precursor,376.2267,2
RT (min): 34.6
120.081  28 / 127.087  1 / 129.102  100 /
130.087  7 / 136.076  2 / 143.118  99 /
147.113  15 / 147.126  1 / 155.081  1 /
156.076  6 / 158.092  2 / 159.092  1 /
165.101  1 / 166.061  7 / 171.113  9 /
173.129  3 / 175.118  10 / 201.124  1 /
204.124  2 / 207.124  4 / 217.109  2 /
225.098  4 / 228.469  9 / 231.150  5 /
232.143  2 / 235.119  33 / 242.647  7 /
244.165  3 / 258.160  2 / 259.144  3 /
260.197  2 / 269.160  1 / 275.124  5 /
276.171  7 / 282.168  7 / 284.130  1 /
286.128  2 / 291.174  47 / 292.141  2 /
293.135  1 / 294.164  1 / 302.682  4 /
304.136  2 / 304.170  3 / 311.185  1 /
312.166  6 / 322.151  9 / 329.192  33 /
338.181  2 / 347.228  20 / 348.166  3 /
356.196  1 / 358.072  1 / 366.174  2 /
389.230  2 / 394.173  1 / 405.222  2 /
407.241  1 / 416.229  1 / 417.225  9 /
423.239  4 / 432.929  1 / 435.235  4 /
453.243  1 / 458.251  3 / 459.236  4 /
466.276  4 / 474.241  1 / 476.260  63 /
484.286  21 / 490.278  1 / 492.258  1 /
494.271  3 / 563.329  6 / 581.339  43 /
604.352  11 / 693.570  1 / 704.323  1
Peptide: GLPHSIK (98%)
Formula: C34H58N10O9
Intensity explained: 62%
Bonds covered: 5 of 6
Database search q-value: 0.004
Neutral mass: 750.439 Da
Cleavage: one end was not made by the enzyme
Ion assignments:
y(1) 147.113
y(2) 260.197
y(3) 347.228
y(4) 484.286
y(4)²⁺ 242.647
y(5) 581.339
y(5)²⁺ 291.174
b(2) 171.113
b(4) 405.222
b(5) 492.258
y(1)-H2O 129.102
y(1)-NH3 130.087
y(4)-H2O 466.276
y(5)-H2O 563.329
y(5)-H2O²⁺ 282.168
b(5)-H2O 474.241
a(2) 143.118
internal SI-CO 173.129
internal SI 201.124
internal PH-CO 207.124
internal HS 225.098
internal PH 235.119
internal PHS 322.151
internal HSI 338.181
internal LPHS 435.235

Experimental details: Biological source: Homo sapiens. Pull-down of endogenously NeonGreen-tagged DNA polymerase theta (Polθ) from nuclear extracts of HEK-293T knock-in cells to identify its binding partners, compared with the same beads incubated in extracts of untagged parental HEK cells. The study addresses how Polθ repairs DNA double-strand breaks in mitosis and interacts with homologous recombination proteins; three independent experiments were analysed. Experimental condition: strain: HEK-293T; material: nuclear extract; extract: mNeonGreen-Trap immunoprecipitation. Digestion: trypsin. Spectra from Orbitrap Exploris 480, fragmentation method HCD.